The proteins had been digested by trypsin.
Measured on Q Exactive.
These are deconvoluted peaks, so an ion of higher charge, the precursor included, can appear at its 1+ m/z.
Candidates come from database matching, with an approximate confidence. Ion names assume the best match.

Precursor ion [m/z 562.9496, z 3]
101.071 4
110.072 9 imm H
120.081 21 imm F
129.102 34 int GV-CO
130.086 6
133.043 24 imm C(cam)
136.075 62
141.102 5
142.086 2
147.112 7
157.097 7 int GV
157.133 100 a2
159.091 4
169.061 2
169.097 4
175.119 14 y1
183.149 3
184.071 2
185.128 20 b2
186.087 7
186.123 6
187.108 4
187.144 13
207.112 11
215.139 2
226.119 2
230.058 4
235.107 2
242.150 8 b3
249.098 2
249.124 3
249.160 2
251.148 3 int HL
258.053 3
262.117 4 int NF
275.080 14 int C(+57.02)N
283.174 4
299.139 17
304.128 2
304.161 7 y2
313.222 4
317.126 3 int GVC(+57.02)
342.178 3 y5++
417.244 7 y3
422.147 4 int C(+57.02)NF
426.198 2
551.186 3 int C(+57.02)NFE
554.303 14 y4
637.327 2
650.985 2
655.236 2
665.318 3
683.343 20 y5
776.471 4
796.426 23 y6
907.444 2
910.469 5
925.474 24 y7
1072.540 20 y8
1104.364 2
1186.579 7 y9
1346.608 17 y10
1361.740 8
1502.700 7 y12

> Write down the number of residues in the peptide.
14 residues in total.

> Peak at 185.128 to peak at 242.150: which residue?
The two peaks differ by 57.022; this matches glycine (G), residue mass 57.021.

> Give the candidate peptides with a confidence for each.
AIGVC(+57.02)NFEIEHLER - firm

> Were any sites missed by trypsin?
No missed cleavages.